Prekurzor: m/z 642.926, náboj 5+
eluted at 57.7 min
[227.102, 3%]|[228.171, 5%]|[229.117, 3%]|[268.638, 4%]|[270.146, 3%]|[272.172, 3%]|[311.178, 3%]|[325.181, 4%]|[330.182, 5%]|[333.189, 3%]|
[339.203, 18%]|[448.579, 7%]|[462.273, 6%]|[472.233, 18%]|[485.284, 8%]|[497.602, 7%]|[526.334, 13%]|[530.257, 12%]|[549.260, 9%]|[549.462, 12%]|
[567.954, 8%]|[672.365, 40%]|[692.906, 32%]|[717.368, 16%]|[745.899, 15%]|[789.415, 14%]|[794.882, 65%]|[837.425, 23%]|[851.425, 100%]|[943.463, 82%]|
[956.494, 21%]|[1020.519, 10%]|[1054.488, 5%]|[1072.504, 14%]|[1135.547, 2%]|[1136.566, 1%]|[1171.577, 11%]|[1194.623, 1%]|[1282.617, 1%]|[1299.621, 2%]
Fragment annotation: 717.368 -> y5, 943.463 -> y7 +PE, 472.233 -> y7++, 1072.504 -> y8 +E, 1171.577 -> y9 +V, 1299.621 -> y10 +Q, 268.638 -> b4++, 325.181 -> b5++ +L, 794.882 -> b14++, 530.257 -> b14+++, 851.425 -> b15++ +L, 567.954 -> b15+++, 956.494 -> b17++ +PL, 1020.519 -> b18++ +Q, 1054.488 -> y8-H2O, 1282.617 -> y10-NH3, 227.102 -> internal-EP, 229.117 -> internal-VE, 339.203 -> internal-LPQ
Top hit: RHQNLPQEREGEGGLPLQVEPEWRNEL (high)
Chemical formula: C138H216N44O45; Calculated monoisotopic mass: 3209.5966 Da; Matched intensity: 65%; From protein: Putative helicase MOV-10 (Mov10, P23249); Protein's organism: Mus musculus; Precursor neutral mass: 3209.594 Da; Order not shown by the fragments: R1-N4, P6-G14, P16-L17, P21-E22, W23-L27

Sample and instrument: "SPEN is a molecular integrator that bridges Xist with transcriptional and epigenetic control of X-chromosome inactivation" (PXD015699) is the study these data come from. The specimen is from Mus musculus. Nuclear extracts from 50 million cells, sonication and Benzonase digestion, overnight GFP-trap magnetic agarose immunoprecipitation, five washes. The sample: material: nuclear extract; extract: GFP-trap immunoprecipitate. The enzyme used for digestion was trypsin. Note that the data were acquired on Q Exactive HF-X with HCD fragmentation.